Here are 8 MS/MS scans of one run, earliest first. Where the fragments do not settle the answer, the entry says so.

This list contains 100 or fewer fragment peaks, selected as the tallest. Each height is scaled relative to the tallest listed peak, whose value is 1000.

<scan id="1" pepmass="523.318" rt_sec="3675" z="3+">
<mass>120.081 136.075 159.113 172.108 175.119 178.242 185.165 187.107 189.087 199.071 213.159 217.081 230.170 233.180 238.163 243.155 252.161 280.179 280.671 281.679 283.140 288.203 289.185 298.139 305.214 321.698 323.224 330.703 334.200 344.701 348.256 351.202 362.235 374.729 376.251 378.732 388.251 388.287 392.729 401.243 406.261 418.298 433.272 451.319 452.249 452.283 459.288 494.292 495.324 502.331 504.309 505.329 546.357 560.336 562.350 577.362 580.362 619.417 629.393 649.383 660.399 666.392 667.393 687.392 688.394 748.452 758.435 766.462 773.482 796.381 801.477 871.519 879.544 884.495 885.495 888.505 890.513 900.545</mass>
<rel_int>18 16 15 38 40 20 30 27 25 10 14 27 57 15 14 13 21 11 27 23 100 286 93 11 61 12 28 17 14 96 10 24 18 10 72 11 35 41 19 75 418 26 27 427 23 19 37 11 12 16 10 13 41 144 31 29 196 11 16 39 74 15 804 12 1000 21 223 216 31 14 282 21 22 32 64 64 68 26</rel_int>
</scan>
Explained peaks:
* 451.319 = y1 +K[TMTpro]
* 580.362 = y2 +E
* 667.393 = y3 +S
* 334.200 = y3 2+
* 766.462 = y4 +V
* 879.544 = y5 +I
* 504.309 = y6 2+ +Q
* 406.261 = b1 +[TMTpro]-T
* 560.336 = b3 +PG
* 688.394 = b4 +Q
* 801.477 = b5 +I
* 900.545 = b6 +V
* 562.350 = y2-H2O
* 281.679 = y2-H2O 2+
* 649.383 = y3-H2O
* 748.452 = y4-H2O
* 374.729 = y4-H2O 2+
* 660.399 = a4
* 773.482 = a5
* 159.113 = int VS-CO
* 185.165 = int IV-CO
* 187.107 = int VS
* 189.087 = int SE-CO
* 199.071 = int SE-H2O
* 213.159 = int IV
* 217.081 = int SE
* 283.140 = int PGQ
* 305.214 = tag ion
Top hit: [TMTpro]-TPGQIVSEK[TMTpro] as its M+1 isotope [0.99]

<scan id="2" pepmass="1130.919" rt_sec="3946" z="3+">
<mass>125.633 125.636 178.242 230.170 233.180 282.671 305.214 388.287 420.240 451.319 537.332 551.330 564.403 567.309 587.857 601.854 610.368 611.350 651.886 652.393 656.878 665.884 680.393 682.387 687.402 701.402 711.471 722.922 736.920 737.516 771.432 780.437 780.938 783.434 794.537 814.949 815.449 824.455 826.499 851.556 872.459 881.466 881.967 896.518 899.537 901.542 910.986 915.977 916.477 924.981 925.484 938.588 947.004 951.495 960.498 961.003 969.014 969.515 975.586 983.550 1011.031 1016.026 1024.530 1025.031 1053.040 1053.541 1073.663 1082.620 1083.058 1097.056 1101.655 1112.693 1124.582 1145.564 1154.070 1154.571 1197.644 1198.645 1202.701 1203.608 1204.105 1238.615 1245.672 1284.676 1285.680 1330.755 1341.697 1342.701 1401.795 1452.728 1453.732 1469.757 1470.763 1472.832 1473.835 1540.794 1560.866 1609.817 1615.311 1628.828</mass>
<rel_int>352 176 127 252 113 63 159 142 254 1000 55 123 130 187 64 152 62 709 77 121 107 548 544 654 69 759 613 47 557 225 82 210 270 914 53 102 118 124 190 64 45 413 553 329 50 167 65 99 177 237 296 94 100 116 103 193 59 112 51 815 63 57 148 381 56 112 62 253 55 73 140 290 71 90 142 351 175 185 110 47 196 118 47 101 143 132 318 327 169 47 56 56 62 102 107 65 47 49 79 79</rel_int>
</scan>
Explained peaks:
* 451.319 = y1 +K[TMTpro]
* 611.350 = y2 +C[Carbamidomethyl]
* 682.387 = y3 +A
* 783.434 = y4 +T
* 896.518 = y5 +L
* 983.550 = y6 +S
* 1082.620 = y7 +V
* 1197.644 = y8 +D
* 1284.676 = y9 +S
* 1341.697 = y10 +G
* 1469.757 = y11 +Q
* 1540.794 = y12 +A
* 737.516 = b1 +[TMTpro]-K[TMTpro]
* 794.537 = b2 +G
* 851.556 = b3 +G
* 938.588 = b4 +S
* 1101.655 = b5 +Y
* 551.330 = b5 2+
* 1202.701 = b6 +T
* 601.854 = b6 2+
* 1330.755 = b7 +Q
* 665.884 = b7 2+
* 1401.795 = b8 +A
* 701.402 = b8 2+
* 1472.832 = b9 +A
* 736.920 = b9 2+
* 780.437 = b10 2+ +S
* 881.466 = b12 2+ +SD
* 924.981 = b13 2+ +S
* 960.498 = b14 2+ +A
* 1024.530 = b15 2+ +Q
* 1053.040 = b16 2+ +G
* 1154.070 = b18 2+ +SD
* 1203.608 = b19 2+ +V
* 1452.728 = y11-NH3
* 1609.817 = y13-H2O
* 656.878 = b7-H2O 2+
* 771.432 = b10-H2O 2+
* 814.949 = b11-H2O 2+
* 872.459 = b12-H2O 2+
* 915.977 = b13-H2O 2+
* 951.495 = b14-H2O 2+
* 1145.564 = b18-NH3 2+
* 1238.615 = b20-NH3 2+
* 1073.663 = a5
* 1124.582 = precursor-NH3 3+
* 305.214 = tag ion
* 780.938 = b10 2+ iso1
* 815.449 = b11-H2O 2+ iso1
* 881.967 = b12 2+ iso1
* 916.477 = b13-H2O 2+ iso1
* 925.484 = b13 2+ iso1
* 961.003 = b14 2+ iso1
* 1025.031 = b15 2+ iso1
* 1053.541 = b16 2+ iso1
* 1154.571 = b18 2+ iso1
* 1198.645 = y8 iso1
* 1204.105 = b19 2+ iso1
* 1285.680 = y9 iso1
* 1342.701 = y10 iso1
* 1453.732 = y11-NH3 iso1
* 1470.763 = y11 iso1
* 1473.835 = b9 iso1
Top hit: [TMTpro]-K[TMTpro]GGSYTQAASSDSAQGSDVSLTAC[Carbamidomethyl]K[TMTpro] as its M+2 isotope [0.99]

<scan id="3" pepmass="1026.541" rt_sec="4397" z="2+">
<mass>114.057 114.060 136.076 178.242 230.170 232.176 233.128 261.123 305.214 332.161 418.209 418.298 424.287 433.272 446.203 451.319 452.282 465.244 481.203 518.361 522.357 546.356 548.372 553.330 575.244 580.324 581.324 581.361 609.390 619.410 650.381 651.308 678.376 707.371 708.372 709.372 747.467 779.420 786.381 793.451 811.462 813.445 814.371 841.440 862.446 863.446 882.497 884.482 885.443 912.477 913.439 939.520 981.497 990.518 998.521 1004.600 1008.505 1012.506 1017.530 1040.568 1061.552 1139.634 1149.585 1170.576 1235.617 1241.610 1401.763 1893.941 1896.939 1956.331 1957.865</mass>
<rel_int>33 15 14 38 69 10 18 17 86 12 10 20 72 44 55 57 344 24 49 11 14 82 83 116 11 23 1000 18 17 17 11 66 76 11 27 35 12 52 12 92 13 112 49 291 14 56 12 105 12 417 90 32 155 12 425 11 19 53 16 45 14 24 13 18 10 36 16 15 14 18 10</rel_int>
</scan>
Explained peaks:
* 451.319 = y1 +K[TMTpro]
* 522.357 = y2 +A
* 609.390 = y3 +S
* 811.462 = y4 +W[Oxidation]
* 882.497 = y5 +A
* 939.520 = y6 +G
* 1040.568 = y7 +T
* 1139.634 = y8 +V
* 1401.763 = y10 +YV
* 465.244 = b1 +[TMTpro]-C[Carbamidomethyl]
* 651.308 = b3 +AD
* 814.371 = b4 +Y
* 913.439 = b5 +V
* 1012.506 = b6 +V
* 1170.576 = b8 +TG
* 1241.610 = b9 +A
* 793.451 = y4-H2O
* 786.381 = a4
* 885.443 = a5
* 1017.530 = precursor-H2O 2+
* 136.076 = Imm-Y
* 305.214 = tag ion
Top hit: [TMTpro]-C[Carbamidomethyl]ADYVVTGAW[Oxidation]SAK[TMTpro] [0.40]

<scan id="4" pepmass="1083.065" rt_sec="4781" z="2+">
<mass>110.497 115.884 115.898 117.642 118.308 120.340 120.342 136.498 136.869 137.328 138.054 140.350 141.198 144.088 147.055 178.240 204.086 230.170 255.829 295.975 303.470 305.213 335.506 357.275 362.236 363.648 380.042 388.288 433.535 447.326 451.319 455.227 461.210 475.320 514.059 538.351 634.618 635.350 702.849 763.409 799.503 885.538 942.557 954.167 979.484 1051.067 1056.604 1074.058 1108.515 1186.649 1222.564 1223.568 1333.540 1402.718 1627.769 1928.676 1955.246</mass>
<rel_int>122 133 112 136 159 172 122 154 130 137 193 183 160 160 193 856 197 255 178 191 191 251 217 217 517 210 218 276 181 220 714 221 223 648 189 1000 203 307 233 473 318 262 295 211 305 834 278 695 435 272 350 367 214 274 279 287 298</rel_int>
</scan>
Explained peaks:
* 451.319 = y1 +K[TMTpro]
* 538.351 = y2 +S
* 885.538 = y5 +SFL
* 942.557 = y6 +G
* 1056.604 = y7 +N
* 362.236 = b1 +[TMTpro]-G
* 475.320 = b2 +I
* 635.350 = b3 +C[Carbamidomethyl]
* 763.409 = b4 +Q
* 979.484 = b6 +SE
* 1108.515 = b7 +E
* 1222.564 = b8 +N
* 447.326 = a2
* 1074.058 = precursor-NH3 2+
* 305.213 = tag ion
* 1223.568 = b8 iso1
Top hit: [TMTpro]-GIC[Carbamidomethyl]QSEENGSFLSK[TMTpro] as its M+1 isotope [0.99]

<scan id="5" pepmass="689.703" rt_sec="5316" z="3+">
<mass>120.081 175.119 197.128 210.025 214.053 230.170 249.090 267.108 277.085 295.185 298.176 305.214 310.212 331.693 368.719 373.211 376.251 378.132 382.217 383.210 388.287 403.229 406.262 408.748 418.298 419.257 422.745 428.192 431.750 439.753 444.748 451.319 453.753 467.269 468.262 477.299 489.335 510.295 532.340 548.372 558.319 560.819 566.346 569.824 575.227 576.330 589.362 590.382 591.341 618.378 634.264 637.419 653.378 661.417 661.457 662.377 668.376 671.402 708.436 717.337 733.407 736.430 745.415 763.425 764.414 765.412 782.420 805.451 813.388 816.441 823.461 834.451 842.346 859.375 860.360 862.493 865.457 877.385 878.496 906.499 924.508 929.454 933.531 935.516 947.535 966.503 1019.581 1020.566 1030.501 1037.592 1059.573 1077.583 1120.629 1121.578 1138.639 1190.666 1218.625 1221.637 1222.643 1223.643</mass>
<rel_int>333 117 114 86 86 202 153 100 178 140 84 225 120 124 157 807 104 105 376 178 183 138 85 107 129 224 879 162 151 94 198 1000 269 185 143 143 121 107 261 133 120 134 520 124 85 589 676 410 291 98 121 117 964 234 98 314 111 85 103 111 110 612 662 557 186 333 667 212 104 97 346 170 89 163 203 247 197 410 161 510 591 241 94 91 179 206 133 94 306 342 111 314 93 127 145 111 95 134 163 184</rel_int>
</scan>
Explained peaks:
* 451.319 = y1 +K[TMTpro]
* 566.346 = y2 +D
* 653.378 = y3 +S
* 782.420 = y4 +E
* 929.454 = y5 +M[Oxidation]
* 1030.501 = y6 +T
* 419.257 = b1 +[TMTpro]-N
* 532.340 = b2 +I
* 589.362 = b3 +G
* 736.430 = b4 +F
* 823.461 = b5 +S
* 924.508 = b6 +T
* 1037.592 = b7 +L
* 1138.639 = b8 +T
* 764.414 = y4-H2O
* 865.457 = y5-CH4SO
* 966.503 = y6-CH4SO
* 805.451 = b5-H2O
* 906.499 = b6-H2O
* 1019.581 = b7-H2O
* 1020.566 = b7-NH3
* 1120.629 = b8-H2O
* 708.436 = a4
* 378.132 = int TM[Oxidation]E
* 120.081 = Imm-F
* 305.214 = tag ion
Top hit: [TMTpro]-NIGFSTLTM[Oxidation]ESDK[TMTpro] [0.99]

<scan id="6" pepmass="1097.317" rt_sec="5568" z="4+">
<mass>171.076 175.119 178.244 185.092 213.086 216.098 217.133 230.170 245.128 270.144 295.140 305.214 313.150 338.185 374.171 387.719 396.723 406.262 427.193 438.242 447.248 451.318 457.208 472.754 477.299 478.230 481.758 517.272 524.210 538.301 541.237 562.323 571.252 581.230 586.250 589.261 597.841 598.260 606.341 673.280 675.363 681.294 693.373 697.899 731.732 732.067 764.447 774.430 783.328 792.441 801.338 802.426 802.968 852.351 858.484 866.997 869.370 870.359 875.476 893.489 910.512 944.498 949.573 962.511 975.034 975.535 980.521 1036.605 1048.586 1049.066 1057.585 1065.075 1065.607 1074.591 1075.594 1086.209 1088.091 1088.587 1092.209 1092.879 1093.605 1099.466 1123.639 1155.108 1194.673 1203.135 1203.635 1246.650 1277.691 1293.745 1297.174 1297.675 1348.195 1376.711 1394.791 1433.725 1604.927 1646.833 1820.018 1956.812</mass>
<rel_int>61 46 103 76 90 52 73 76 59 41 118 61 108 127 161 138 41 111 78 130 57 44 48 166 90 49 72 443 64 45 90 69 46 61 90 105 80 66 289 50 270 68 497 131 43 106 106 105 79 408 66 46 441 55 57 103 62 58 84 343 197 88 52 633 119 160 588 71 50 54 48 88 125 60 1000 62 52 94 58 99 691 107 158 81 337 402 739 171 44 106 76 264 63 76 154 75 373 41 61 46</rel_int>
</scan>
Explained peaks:
* 175.119 = y1 +R
* 517.272 = y5
* 949.573 = y6 +K[TMTpro]
* 1036.605 = y7 +S
* 1123.639 = y8 +S
* 562.323 = y8 2+
* 1194.673 = y9 +A
* 597.841 = y9 2+
* 1293.745 = y10 +V
* 1394.791 = y11 +T
* 697.899 = y11 2+
* 1604.927 = y13 +PL
* 802.968 = y13 2+
* 866.997 = y14 2+ +Q
* 1820.018 = y15 +S
* 910.512 = y15 2+
* 975.034 = y16 2+ +E
* 731.732 = y18 3+ +PF
* 1203.135 = y20 2+ +PD
* 802.426 = y20 3+
* 1246.650 = y21 2+ +S
* 1297.174 = y22 2+ +T
* 406.262 = b1 +[TMTpro]-T
* 477.299 = b2 +A
* 606.341 = b3 +E
* 693.373 = b4 +S
* 792.441 = b5 +V
* 893.489 = b6 +T
* 980.521 = b7 +S
* 1093.605 = b8 +L
* 1277.691 = b10 +PS
* 858.484 = y14-NH3 2+
* 1088.091 = y18-H2O 2+
* 1088.587 = y18-NH3 2+
* 675.363 = b4-H2O
* 774.430 = b5-H2O
* 875.476 = b6-H2O
* 962.511 = b7-H2O
* 1075.594 = b8-H2O
* 764.447 = a5
* 1065.607 = a8
* 185.092 = int PS
* 213.086 = int PD
* 216.098 = int SQ
* 217.133 = int PF-CO
* 245.128 = int PF
* 295.140 = int PSQ-H2O
* 313.150 = int PSQ
* 374.171 = int PFE
* 427.193 = int PSQN
* 457.208 = int PDPF
* 541.237 = int PSQNN
* 586.250 = int PDPFE
* 589.261 = int PFESQ
* 598.260 = int PSQNNG
* 673.280 = int PDPFES
* 305.214 = tag ion
* 732.067 = y18 3+ iso1
* 975.535 = y16 2+ iso1
* 1203.635 = y20 2+ iso1
* 1297.675 = y22 2+ iso1
Top hit: [TMTpro]-TAESVTSLPSQNNGTTSPDPFESQPLTVASSK[TMTpro]PSSAR as its M+2 isotope [0.85] / [TMTpro]-TAESVTSLPSQNN[Deamidated]GTTSPDPFESQPLTVASSK[TMTpro]PSSAR as its M+1 isotope [0.10]
Either deamidation, or the instrument picked a heavier isotope.

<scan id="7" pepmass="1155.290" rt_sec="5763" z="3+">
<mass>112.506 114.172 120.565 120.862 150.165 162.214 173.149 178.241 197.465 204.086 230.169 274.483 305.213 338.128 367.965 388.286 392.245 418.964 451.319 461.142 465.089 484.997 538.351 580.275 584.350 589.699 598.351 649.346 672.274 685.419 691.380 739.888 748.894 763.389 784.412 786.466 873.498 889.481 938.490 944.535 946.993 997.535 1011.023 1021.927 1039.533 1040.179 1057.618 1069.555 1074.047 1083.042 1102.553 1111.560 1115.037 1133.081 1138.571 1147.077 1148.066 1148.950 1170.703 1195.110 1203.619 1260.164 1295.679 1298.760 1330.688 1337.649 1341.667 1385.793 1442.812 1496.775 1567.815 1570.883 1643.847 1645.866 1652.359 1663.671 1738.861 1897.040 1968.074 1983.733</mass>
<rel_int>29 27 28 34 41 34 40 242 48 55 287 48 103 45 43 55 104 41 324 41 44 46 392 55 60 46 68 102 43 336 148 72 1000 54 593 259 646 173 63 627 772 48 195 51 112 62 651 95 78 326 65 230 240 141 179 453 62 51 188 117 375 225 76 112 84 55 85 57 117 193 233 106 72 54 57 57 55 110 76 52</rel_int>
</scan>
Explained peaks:
* 451.319 = y1 +K[TMTpro]
* 538.351 = y2 +S
* 685.419 = y3 +F
* 786.466 = y4 +T
* 873.498 = y5 +S
* 944.535 = y6 +A
* 1057.618 = y7 +L
* 1170.703 = y8 +I
* 1298.760 = y10 +GA
* 1385.793 = y11 +S
* 1442.812 = y12 +G
* 1570.883 = y13 +Q
* 392.245 = b1 +[TMTpro]-S
* 649.346 = b3 +QE
* 763.389 = b4 +N
* 598.351 = b5 2+ +K[TMTpro]
* 691.380 = b7 2+ +GE
* 1496.775 = b8 +D
* 748.894 = b8 2+
* 1567.815 = b9 +A
* 784.412 = b9 2+
* 889.481 = b11 2+ +PL
* 946.993 = b12 2+ +D
* 1011.023 = b13 2+ +Q
* 1039.533 = b14 2+ +G
* 1083.042 = b15 2+ +S
* 1111.560 = b16 2+ +G
* 1147.077 = b17 2+ +A
* 1203.619 = b18 2+ +I
* 1260.164 = b19 2+ +L
* 1295.679 = b20 2+ +A
* 739.888 = b8-H2O 2+
* 1074.047 = b15-H2O 2+
* 1102.553 = b16-H2O 2+
* 1138.571 = b17-NH3 2+
* 1195.110 = b18-NH3 2+
* 1330.688 = b21-NH3 2+
* 1148.950 = precursor-H2O 3+
* 305.213 = tag ion
Top hit: [TMTpro]-SQENK[TMTpro]GEDAPLDQGSGAILASTFSK[TMTpro] as its M+1 isotope [0.99]

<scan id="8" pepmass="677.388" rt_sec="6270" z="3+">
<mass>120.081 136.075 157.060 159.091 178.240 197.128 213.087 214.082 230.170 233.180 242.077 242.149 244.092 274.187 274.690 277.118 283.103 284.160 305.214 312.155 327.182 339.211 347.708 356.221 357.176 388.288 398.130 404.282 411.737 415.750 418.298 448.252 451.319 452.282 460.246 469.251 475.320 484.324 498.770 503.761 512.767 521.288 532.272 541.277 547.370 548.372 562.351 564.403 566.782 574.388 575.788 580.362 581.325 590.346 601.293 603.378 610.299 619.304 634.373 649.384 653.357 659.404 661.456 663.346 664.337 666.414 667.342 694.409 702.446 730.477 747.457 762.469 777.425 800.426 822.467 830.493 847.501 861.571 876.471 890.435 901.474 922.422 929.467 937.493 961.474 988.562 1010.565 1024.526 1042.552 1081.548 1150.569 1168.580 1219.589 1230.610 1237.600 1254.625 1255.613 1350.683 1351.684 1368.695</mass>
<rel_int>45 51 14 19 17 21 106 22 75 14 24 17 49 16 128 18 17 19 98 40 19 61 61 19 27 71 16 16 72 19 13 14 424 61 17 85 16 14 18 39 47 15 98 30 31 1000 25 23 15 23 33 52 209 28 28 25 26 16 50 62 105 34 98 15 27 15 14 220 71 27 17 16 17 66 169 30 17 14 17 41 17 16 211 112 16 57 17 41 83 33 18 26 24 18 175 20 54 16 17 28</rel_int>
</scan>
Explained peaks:
* 451.319 = y1 +K[TMTpro]
* 548.372 = y2 +P
* 274.690 = y2 2+
* 661.456 = y3 +L
* 861.571 = y5 +SL
* 452.282 = b1 +[TMTpro]-F
* 581.325 = b2 +E
* 694.409 = b3 +L
* 822.467 = b4 +Q
* 937.493 = b5 +D
* 1024.526 = b6 +S
* 1081.548 = b7 +G
* 1168.580 = b8 +S
* 1255.613 = b9 +S
* 1368.695 = b10 +L
* 1150.569 = b8-H2O
* 1237.600 = b9-H2O
* 1350.683 = b10-H2O
* 666.414 = a3
* 242.149 = int LQ
* 244.092 = int QD
* 357.176 = int LQD
* 120.081 = Imm-F
* 305.214 = tag ion
* 1351.684 = b10-H2O iso1
Top hit: [TMTpro]-FELQDSGSSLLPK[TMTpro] as its M+1 isotope [0.99]

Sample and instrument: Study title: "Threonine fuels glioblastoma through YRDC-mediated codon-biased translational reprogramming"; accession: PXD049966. Sample species: Homo sapiens. Proteolysis was carried out with trypsin. MS/MS on Orbitrap Fusion Lumos, fragmentation by HCD.